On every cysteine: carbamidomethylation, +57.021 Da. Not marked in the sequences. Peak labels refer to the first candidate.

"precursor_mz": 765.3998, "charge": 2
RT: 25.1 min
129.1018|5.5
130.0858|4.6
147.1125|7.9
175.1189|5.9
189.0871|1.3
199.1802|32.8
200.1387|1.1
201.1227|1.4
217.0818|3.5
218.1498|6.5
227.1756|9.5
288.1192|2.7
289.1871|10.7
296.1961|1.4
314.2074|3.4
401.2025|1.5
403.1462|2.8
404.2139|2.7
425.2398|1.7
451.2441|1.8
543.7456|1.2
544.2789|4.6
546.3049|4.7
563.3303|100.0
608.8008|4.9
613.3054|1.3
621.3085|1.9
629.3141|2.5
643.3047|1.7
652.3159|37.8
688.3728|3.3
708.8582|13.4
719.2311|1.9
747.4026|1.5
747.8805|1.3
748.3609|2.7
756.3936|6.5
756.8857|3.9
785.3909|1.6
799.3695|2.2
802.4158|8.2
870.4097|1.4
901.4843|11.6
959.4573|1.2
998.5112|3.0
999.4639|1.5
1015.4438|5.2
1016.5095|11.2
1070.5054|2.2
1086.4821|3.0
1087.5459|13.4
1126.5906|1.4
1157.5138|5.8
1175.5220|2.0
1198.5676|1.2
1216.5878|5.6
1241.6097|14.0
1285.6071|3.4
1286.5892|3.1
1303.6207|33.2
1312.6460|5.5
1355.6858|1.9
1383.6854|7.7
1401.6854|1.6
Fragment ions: 147.1125 -> y1+; 218.1498 -> y2+; 289.1871 -> y3+; 404.2139 -> y4+; 688.3728 -> y6+; 802.4158 -> y7+; 901.4843 -> y8+; 451.2441 -> y8++; 1016.5095 -> y9+; 1087.5459 -> y10+; 544.2789 -> y10++; 1216.5878 -> y11+; 608.8008 -> y11++; 1303.6207 -> y12+; 652.3159 -> y12++; 708.8582 -> y13++; 227.1756 -> b2+; 314.2074 -> b3+; 629.3141 -> b6+; 1126.5906 -> b10+; 1241.6097 -> b11+; 621.3085 -> b11++; 1312.6460 -> b12+; 1383.6854 -> b13+; 129.1018 -> y1-H2O+; 130.0858 -> y1-NH3+; 200.1387 -> y2-H2O+; 201.1227 -> y2-NH3+; 785.3909 -> y7-NH3+; 1285.6071 -> y12-H2O+; 1286.5892 -> y12-NH3+; 643.3047 -> y12-H2O++; 296.1961 -> b3-H2O+; 425.2398 -> b4-H2O+; 199.1802 -> a2+; 1355.6858 -> a13+; 756.3936 -> precursor-H2O++; 756.8857 -> precursor-NH3++; 189.0871 -> internal-SE-CO; 217.0818 -> internal-SE; 288.1192 -> internal-SEA; 401.2025 -> internal-ISEA; 403.1462 -> internal-SEAD
Leading candidate: LISEADVNRQDAAK (almost certain, 99%)
Chemical formula: C63H108N20O24
Precursor mass error: +0.3 ppm
Cleavages seen: 12 of 13
Neutral mass: 1528.785 Da

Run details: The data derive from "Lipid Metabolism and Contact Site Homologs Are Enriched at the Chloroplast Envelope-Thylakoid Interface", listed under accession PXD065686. The sample was sourced from Lathyrus oleraceus. Experimental condition: material: chloroplast membrane fraction; extract: sucrose gradient membrane fraction, in-gel tryptic digest. Cleavage enzyme: trypsin. The experiment used Orbitrap Eclipse as its mass spectrometer.